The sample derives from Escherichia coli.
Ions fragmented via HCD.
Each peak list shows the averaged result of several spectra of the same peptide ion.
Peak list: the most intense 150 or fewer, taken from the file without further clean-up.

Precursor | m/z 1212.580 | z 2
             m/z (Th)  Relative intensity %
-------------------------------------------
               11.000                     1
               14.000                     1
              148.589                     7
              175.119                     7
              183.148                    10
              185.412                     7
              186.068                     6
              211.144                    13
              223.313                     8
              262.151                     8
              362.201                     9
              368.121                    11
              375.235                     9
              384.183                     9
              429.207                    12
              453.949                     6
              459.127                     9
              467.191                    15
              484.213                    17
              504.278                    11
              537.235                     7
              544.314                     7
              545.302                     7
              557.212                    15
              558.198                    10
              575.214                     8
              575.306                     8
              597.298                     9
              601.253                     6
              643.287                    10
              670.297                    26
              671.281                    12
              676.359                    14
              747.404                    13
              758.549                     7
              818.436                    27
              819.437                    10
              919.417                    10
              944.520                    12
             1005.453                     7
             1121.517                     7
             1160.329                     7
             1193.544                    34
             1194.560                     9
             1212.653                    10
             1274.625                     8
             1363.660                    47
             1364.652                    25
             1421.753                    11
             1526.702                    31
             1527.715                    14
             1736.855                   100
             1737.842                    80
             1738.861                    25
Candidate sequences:
#1 ISGNGC(cam)VPIYGLMEDAATAEISR	99%
Modifications: carbamidomethylation on C6; Elemental formula: C102H166N28O36S2; Monoisotopic mass: 2423.1461 Da; From protein: Malate synthase A (aceB, P08997); Location: 433-455; Order taken from the database: I1-G5, C6-V7, P8-I9, G11-L12, M13-D15
Fragment assignments:
ion	m/z
y16	1736.855
y16 M+1	1737.842
y13	1363.660
y11	1193.544
y14	1526.702
y8	818.436
b7-H2O	670.297
y13 M+1	1364.652
y16 M+2	1738.861
y14 M+1	1527.715
y6	676.359
y7	747.404
int PI	211.144
b7-NH3	671.281
b5	429.207
y4	504.278
int PI-CO	183.148
y8 M+1	819.437
y11 M+1	1194.560
y3	375.235
y5	575.306
y2	262.151
y1	175.119
int PIYGL	544.314